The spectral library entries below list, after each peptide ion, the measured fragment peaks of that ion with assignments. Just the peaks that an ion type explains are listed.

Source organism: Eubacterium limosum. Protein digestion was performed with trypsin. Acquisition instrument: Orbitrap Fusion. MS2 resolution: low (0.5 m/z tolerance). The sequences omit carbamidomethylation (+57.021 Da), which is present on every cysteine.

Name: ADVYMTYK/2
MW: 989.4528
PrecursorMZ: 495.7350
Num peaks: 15
187.0 5 b2
286.2 7 b3
402.8 11 y6^2
411.3 3 y3
431.2 3 b4-H2O
449.3 2 b4
460.6 100 y7^2
486.4 33 precursor-H2O^2
542.2 8 y4
543.2 3 y4 isotope
562.3 3 b5-H2O
705.3 24 y5
706.3 10 y5 isotope
804.4 18 y6
805.3 8 y6 isotope
Confidence: confident, 99%